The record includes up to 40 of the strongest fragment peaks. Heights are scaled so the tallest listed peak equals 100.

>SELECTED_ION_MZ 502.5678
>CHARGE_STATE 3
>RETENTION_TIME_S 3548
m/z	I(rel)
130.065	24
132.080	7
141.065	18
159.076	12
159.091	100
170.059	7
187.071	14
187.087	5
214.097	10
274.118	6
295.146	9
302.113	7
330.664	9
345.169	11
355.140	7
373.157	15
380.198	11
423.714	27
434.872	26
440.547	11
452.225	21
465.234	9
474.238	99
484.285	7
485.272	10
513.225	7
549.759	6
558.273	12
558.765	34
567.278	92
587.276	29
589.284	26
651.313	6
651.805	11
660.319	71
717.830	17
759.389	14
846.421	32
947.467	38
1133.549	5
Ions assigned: 452.225 y3 +YNR, 589.284 y4 +H, 295.146 y4(2+), 660.319 y5 +A, 330.664 y5(2+), 759.389 y6 +V, 380.198 y6(2+), 846.421 y7 +S, 423.714 y7(2+), 947.467 y8 +T, 474.238 y8(2+), 1133.549 y9 +W, 567.278 y9(2+), 440.547 y10(3+) +W, 717.830 y11(2+) +D, 187.071 b2 +AD, 465.234 y8-H2O(2+), 558.273 y9-H2O(2+), 558.765 y9-NH3(2+), 651.313 y10-H2O(2+), 651.805 y10-NH3(2+), 355.140 b3-H2O, 159.076 a2, 274.118 int(DW-CO), 302.113 int(DW), 159.091 Imm-W
Rank 1: ADWWTSVAHYNR
Estimated probability: 0.99
Molecular formula: C69H92N20O19
Bond coverage: 9 of 11
Observed mass: 1504.682 Da

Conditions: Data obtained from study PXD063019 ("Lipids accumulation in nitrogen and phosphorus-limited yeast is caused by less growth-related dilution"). Organisms in this study: Yarrowia lipolytica and Rhodotorula toruloides. Conditions of this sample: strain: IFO0880; material: cells; method: label-free data-dependent acquisition, Orbitrap Fusion Lumos. Cleaved with trypsin. The spectra were recorded with HCD fragmentation.